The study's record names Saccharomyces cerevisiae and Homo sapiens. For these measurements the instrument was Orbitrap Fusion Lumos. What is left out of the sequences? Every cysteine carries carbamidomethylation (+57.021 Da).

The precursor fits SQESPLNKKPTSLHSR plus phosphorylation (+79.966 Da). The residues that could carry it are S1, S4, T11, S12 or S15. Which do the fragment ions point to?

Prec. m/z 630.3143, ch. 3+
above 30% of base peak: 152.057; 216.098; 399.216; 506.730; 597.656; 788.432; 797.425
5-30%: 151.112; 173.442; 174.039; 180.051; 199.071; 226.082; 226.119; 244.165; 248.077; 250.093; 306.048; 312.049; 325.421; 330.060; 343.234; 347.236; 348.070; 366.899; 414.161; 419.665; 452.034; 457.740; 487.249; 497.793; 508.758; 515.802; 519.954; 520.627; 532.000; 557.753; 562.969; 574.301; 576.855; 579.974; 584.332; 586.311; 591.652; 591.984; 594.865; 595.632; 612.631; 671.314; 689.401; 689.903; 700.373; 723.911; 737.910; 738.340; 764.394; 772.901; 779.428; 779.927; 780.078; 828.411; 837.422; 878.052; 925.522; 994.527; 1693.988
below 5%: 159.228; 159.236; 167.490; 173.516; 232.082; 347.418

Modification at S4 explains b2+ at 216.098, y13++ at 772.901 and y14++ at 837.422; modification at S1 does not. ion(s): y12++ at 689.401, y7+ at 797.425 and y8+ at 925.522 | fits: S4 | does not fit: T11. Compatible with y12++ at 689.401, y7+ at 797.425 and y8+ at 925.522: S4. Not compatible: S12. The site is S4, and the peptide is written SQES(+79.97)PLNKKPTSLHSR.

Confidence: 99%
Labelled peaks:
199.07	b2-NH3+
216.10	b2+
414.16	b4-H3PO4+
584.33	y10++
597.66	parent-H3PO4+++
689.40	y12++
689.90	y12++ isotope
700.37	y6+
723.91	y13-H3PO4++
738.34	b7-H3PO4+
764.39	y13-NH3++
772.90	y13++
788.43	y14-H3PO4++
797.43	y7+
828.41	y14-H2O++
837.42	y14++
925.52	y8+
994.53	b9-H3PO4+